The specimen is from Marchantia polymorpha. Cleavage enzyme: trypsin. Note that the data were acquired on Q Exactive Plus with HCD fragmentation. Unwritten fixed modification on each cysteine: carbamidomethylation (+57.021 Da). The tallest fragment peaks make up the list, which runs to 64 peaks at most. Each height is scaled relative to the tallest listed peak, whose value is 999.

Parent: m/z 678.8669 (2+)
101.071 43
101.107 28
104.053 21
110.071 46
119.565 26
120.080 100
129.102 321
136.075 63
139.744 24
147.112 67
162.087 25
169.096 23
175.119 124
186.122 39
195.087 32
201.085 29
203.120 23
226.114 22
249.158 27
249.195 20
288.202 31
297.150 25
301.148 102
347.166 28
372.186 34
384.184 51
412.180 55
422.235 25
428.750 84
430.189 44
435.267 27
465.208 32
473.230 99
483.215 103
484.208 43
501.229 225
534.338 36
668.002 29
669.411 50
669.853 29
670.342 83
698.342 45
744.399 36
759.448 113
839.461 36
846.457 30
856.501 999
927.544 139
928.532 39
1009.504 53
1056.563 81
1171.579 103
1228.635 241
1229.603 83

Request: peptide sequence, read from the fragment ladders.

Neutral mass 1355.719 Da (precursor m/z 678.8669, 2+).

y fragments, read from the C-terminus, starting with one water and one proton (19.018):
y1 175.119: +156.101 = R
y2 288.202: +113.083 = L/I
y3 435.267: +147.065 = F
y4 534.338: +99.071 = V
y6 759.448: +225.110 = a gap, perhaps P + Q
y7 856.501: +97.053 = P
y8 927.544: +71.043 = A
y ion 1228.635: +301.091 = a gap, perhaps D + W
From the last y ion to the intact peptide (MH+): 128.09 = K

For the b series, read from the N-terminus and start from a proton (1.007):
b2 186.122: +185.115 = a gap, perhaps G + K
b3 301.148: +115.026 = D
b4 430.189: +129.041 = E
b5 501.229: +71.040 = A

b 186.122 plus y 1228.635 differs from the neutral mass plus two protons by 57.02 = G

Combined: KGDEAP[225.110 Da]VFLR. These steps give only the mass of each gap. Read L as L or I.

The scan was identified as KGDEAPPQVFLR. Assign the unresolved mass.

PQ accounts for the 225.110 gap (calc. 225.111).
The peptide's calculated mass is 1355.720 Da.

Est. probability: 0.99
Ions assigned: 101.071 imm. Q, 101.107 a(1), 120.080 imm. F, 169.096 b(2)-NH3, 175.119 y(1), 186.122 b(2), 201.085 int. EA, 288.202 y(2), 301.148 b(3), 412.180 b(4)-H2O, 422.235 int. PPQV, 428.750 y(7)^2, 430.189 b(4), 435.267 y(3), 483.215 b(5)-H2O, 484.208 b(5)-NH3, 501.229 b(5), 534.338 y(4), 669.853 precursor-H2O^2, 670.342 precursor-NH3^2, 759.448 y(6), 839.461 y(7)-NH3, 856.501 y(7), 927.544 y(8), 1056.563 y(9), 1228.635 y(11)